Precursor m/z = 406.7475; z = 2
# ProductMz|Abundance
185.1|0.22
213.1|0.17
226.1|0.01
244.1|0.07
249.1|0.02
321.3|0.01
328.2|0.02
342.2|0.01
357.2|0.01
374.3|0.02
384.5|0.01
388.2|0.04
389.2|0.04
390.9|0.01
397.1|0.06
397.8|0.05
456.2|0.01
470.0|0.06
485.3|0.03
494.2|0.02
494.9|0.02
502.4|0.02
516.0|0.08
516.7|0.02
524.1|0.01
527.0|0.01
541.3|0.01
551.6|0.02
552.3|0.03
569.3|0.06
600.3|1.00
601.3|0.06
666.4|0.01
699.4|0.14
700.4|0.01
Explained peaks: 244.1 [y2], 485.3 [y4], 600.3 [y5], 699.4 [y6], 213.1 [b2], 569.3 [b5], 552.3 [b5-NH3], 185.1 [a2], 601.3 [y5 isotope], 700.4 [y6 isotope]
Assignment: IVDQIPK - 99%
PTMs: none
Elemental formula: C37H65N9O11
Theoretical neutral mass: 811.4804 Da
Precursor mass error: +0.1 ppm
Share of listed intensity explained: 74%
Cleavages seen: 4 of 6
Species: Sus scrofa

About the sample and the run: Enzyme: trypsin. How were the spectra acquired? On LTQ Orbitrap Velos, using CID. MS2 resolution: low (0.5 m/z tolerance).